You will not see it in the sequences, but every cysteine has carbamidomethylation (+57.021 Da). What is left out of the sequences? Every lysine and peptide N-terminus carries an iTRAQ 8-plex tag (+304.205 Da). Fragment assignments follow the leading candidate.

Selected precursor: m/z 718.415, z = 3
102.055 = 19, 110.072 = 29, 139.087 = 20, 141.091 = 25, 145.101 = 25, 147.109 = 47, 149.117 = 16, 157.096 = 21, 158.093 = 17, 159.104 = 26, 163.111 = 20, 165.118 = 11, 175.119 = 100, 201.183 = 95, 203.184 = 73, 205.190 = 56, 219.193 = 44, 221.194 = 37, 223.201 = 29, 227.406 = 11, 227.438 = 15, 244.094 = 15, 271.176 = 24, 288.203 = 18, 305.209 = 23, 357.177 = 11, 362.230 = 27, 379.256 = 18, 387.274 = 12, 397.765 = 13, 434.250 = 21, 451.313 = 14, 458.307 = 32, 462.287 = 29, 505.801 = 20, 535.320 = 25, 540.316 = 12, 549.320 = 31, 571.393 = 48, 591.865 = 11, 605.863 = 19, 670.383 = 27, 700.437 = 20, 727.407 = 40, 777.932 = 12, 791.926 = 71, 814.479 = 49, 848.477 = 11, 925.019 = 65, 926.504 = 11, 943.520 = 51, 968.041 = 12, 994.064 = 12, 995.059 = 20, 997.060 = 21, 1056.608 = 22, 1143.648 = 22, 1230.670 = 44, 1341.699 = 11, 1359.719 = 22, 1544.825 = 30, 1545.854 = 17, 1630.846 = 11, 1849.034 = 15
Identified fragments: y1 (175.119) | b9(2+) (791.926) | b12-NH3(2+) (925.019) | y8 (943.520) | y7 (814.479) | y5 (571.393) | y11 (1230.670) | b8(2+) (727.407) | y4 (458.307) | b5(2+) (549.320) | b3(2+) (462.287) | b1 (362.230) | b7(2+) (670.383) | y2-NH3 (271.176) | y10 (1143.648) | y12 (1359.719) | y9 (1056.608) | y6 (700.437) | b4(2+) (505.801) | b6(2+) (605.863) | E immonium (102.055) | y2 (288.203) | y1-NH3 (158.093) | int EN (244.094) | b12-NH3 (1849.034) | b2(2+) (397.765) | y3 (387.274) | b5-H2O(2+) (540.316) | b10(2+) (848.477) | int IEN (357.177) | y8-NH3 (926.504) | y12-H2O (1341.699)
Proposed peptide: GKESSIENEIAVLR
ID confidence: confident
Modifications: only the fixed ones; Calculated monoisotopic mass: 2152.2313 Da; Cleavages seen: 13 of 13; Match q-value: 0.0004; Source protein: calcium/calmodulin-dependent protein kinase (CAMK1D, A0A452DU49); Order not fixed by the main ion series: none

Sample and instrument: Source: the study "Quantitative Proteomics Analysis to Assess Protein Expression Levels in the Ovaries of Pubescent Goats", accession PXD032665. The specimen is from Capra hircus. Conditions of this sample: strain: Anhui white goat; material: ovary; itraq mix: prepubertal and pubertal ovaries. Digested with trypsin. Spectra from Q Exactive HF.